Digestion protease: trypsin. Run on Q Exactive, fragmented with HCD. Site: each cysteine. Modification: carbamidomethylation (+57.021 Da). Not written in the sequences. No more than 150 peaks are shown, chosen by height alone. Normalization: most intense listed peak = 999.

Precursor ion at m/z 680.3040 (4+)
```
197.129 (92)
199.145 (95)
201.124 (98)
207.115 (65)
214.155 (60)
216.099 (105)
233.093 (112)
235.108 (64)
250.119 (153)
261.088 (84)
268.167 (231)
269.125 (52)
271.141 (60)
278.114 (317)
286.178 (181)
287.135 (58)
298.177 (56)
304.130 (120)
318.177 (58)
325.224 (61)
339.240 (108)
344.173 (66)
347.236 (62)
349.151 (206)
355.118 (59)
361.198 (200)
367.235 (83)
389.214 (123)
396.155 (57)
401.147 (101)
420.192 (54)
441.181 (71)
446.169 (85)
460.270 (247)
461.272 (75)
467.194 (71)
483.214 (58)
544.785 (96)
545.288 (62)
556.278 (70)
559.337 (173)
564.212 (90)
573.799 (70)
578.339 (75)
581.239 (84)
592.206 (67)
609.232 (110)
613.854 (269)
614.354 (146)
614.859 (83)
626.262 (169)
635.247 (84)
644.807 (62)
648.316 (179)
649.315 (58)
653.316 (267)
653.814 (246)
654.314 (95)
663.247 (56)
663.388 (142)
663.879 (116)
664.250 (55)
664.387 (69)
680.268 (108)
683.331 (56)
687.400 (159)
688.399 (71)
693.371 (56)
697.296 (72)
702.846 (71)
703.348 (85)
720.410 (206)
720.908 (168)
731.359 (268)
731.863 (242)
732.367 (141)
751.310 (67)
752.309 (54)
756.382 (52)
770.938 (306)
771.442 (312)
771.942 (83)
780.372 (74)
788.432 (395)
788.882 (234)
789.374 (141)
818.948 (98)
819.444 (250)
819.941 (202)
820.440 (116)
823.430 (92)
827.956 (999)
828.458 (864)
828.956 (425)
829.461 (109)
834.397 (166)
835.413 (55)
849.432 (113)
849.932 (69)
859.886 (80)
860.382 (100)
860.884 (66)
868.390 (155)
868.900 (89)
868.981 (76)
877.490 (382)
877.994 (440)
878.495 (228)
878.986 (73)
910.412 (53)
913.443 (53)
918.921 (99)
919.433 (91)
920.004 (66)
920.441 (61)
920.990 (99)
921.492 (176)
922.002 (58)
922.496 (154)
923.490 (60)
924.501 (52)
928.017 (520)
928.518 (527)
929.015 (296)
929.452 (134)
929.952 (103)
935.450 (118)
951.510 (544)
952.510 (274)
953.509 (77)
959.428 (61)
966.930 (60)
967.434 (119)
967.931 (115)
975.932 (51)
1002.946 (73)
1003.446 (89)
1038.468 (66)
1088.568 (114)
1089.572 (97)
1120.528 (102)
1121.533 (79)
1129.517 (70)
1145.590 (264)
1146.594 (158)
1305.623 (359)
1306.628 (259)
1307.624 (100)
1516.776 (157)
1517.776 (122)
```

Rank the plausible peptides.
{"ANYNYAANTCNGVCGHYTQVVWR": "near certain, 99%"}

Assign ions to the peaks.
internal-ANT-H2O = 269.125, internal-NGV = 271.141, internal-ANT = 287.135, y2-NH3 = 344.173, b3 = 349.151, internal-CGH = 355.118, y2 = 361.198, internal-NYAA = 420.192, internal-YNY = 441.181, b4-NH3 = 446.169, y3 = 460.270, y3 13C = 461.272, y8²⁺ = 544.785, y8²⁺ 13C = 545.288, y4 = 559.337, b5-NH3 = 609.232, b5 = 626.262, y10-NH3²⁺ = 644.807, y10²⁺ = 653.316, y10²⁺ 13C = 653.814, y10²⁺ 13C2 = 654.314, y5 = 687.400, y5 13C = 688.399, b6 = 697.296, y11²⁺ = 702.846, y11²⁺ 13C = 703.348, y12²⁺ = 731.359, y12²⁺ 13C = 731.863, y12²⁺ 13C2 = 732.367, b7-NH3 = 751.310, b7-NH3 13C = 752.309, y6 = 788.432, y14-NH3²⁺ = 859.886, y14-NH3²⁺ 13C = 860.382, y14-NH3²⁺ 13C2 = 860.884, y14²⁺ = 868.390, y14²⁺ 13C = 868.900, y15-NH3²⁺ = 910.412, y15²⁺ = 918.921, y7 = 951.510, y7 13C = 952.510, y7 13C2 = 953.509, y16-H2O²⁺ = 966.930, y16-NH3²⁺ = 967.434, y16-NH3²⁺ 13C = 967.931, y16²⁺ = 975.932, y17-NH3²⁺ = 1002.946, y17-NH3²⁺ 13C = 1003.446, y18-NH3²⁺ = 1038.468, y8 = 1088.568, y8 13C = 1089.572, y9 = 1145.590, y9 13C = 1146.594, y10 = 1305.623, y10 13C = 1306.628, y10 13C2 = 1307.624
Probably co-isolated: VVPVKPSLVGQTWCVANGK, 3+, precursor 680.38. Ions: b2 = 199.145, y3 = 318.177, y4 = 389.214, y6 = 648.316, y7 = 834.397, y8 = 935.450, y10 = 1120.528